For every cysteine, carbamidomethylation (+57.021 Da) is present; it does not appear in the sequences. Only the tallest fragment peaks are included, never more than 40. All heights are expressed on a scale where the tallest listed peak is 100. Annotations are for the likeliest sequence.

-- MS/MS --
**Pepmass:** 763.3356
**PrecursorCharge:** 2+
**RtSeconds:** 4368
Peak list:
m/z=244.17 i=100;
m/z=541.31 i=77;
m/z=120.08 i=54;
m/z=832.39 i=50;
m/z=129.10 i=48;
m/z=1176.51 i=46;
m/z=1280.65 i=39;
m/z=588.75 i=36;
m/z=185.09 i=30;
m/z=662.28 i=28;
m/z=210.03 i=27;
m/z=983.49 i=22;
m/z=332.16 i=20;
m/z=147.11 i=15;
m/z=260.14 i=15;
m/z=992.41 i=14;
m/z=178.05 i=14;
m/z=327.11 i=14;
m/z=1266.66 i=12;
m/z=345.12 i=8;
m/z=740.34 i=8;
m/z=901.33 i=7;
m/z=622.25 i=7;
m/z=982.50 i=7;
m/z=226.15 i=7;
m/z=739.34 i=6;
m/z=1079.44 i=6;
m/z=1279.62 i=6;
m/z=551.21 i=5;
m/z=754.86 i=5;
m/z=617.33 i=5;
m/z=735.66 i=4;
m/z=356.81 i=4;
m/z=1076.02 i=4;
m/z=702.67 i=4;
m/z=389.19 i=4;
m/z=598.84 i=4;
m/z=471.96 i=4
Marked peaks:
120.08 F immonium
129.10 y1-H2O
147.11 y1
185.09 b2-H2O
327.11 int. PSC-H2O
332.16 b3-H2O
345.12 int. PSC
551.21 y4
588.75 y10(2+)
622.25 y5
662.28 y11(2+)
832.39 y7
992.41 y8
1079.44 y9
1176.51 y10
Best candidate: TTFPSCPLACDEK
Confidence: near certain, 99%
Lower-ranked matches: -
Modifications: only the fixed ones; Formula: C64H100N16O23S2; Mass error: -1.5 ppm; Bonds covered: 8 of 12; Protein: DUF19 domain-containing protein (nspg-9, O17954); Position in protein: 211-223; Protein's organism: Caenorhabditis elegans

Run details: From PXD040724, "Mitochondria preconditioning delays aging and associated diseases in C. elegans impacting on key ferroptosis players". The sample under study is from Caenorhabditis elegans. Recorded for this sample: material: whole worms; extract: tryptic digest of worm lysate. The proteins were cleaved with trypsin. Data were collected on Q Exactive.